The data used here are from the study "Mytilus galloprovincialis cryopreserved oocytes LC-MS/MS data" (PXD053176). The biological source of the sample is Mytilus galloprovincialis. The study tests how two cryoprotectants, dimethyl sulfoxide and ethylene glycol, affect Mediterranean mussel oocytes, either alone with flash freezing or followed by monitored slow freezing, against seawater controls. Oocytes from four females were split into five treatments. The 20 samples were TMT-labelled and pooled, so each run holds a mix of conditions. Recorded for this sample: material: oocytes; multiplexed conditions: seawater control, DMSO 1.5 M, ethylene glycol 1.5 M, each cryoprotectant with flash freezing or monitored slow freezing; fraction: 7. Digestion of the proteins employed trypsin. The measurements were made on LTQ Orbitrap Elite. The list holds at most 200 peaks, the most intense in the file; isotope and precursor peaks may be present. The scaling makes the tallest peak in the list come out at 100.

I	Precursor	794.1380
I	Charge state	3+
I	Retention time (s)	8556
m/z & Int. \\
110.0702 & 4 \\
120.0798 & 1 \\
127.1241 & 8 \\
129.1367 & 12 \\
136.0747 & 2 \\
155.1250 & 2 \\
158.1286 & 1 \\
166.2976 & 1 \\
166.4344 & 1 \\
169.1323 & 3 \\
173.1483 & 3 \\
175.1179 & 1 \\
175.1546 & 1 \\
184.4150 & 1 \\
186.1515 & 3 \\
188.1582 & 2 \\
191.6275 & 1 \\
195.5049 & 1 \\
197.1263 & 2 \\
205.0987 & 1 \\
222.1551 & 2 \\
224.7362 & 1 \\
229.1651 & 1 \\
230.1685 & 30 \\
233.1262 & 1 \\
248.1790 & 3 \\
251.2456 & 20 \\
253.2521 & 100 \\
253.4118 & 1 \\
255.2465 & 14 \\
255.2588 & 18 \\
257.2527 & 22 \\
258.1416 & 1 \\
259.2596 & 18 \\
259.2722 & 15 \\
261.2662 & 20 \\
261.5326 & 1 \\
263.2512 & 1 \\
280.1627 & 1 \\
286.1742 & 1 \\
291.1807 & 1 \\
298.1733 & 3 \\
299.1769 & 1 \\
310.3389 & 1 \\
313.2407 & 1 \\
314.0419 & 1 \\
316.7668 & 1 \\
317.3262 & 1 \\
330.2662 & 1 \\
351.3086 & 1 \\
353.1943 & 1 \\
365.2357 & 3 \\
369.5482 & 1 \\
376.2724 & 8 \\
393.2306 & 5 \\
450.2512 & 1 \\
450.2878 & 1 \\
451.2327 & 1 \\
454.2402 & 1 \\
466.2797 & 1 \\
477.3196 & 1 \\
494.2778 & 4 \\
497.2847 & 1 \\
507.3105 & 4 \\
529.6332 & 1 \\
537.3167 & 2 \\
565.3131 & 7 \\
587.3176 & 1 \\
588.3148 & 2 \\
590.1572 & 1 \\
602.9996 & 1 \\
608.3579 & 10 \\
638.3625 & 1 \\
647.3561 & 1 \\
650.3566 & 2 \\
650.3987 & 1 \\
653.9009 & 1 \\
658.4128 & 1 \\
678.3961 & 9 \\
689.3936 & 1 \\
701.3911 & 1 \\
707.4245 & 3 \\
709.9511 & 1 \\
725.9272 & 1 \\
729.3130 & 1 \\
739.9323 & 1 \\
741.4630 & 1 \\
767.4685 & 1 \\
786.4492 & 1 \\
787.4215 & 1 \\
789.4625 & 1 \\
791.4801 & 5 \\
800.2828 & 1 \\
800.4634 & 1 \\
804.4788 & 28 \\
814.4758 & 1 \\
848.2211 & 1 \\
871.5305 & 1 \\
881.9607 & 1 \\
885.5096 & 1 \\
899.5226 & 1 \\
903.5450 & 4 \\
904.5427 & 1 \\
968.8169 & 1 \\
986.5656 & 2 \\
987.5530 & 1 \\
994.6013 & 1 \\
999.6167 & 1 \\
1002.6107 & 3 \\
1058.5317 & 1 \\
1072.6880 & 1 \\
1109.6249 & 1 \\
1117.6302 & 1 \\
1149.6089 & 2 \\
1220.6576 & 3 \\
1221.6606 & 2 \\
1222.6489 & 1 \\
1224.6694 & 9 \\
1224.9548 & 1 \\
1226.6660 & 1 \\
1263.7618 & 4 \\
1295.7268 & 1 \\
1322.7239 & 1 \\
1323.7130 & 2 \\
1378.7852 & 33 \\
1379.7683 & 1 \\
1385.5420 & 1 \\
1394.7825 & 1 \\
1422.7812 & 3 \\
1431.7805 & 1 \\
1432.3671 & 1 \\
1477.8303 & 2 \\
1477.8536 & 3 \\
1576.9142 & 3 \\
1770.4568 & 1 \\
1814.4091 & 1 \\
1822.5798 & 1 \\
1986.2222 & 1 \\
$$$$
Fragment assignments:
376.27	y(1) +K[+229.1629]
507.31	y(2) +M
608.36	y(3) +T
707.42	y(4) +V
804.48	y(5) +P
903.55	y(6) +V
1002.61	y(7) +V
1117.63	y(8) +D
393.23	b(1) +[+229.1629]-Y
494.28	b(2) +T
565.31	b(3) +A
678.40	b(4) +L
791.48	b(5) +L
1263.76	b(7) +K[+229.1629]D
1378.79	b(8) +D
1477.85	b(9) +V
1576.91	b(10) +V
365.24	a(1)
466.28	a(2)
537.32	a(3)
650.40	a(4)
280.16	int. PVT-18
286.17	int. TAL
298.17	int. PVT
588.31	int. K[+229.1629]DD
136.07	imm Y
230.17	intact tag
127.12	reporter ion
129.14	reporter ion
299.18	int. PVT iso1
904.54	y(6) iso1
What it could be:
- [+229.1629]-YTALLK[+229.1629]DDVVPVTMK[+229.1629] [0.99]
Calculated monoisotopic mass: 2379.4056 Da
Share of listed intensity explained: 37%
Cleavages seen: 13 of 14
Neutral mass: 2379.392 Da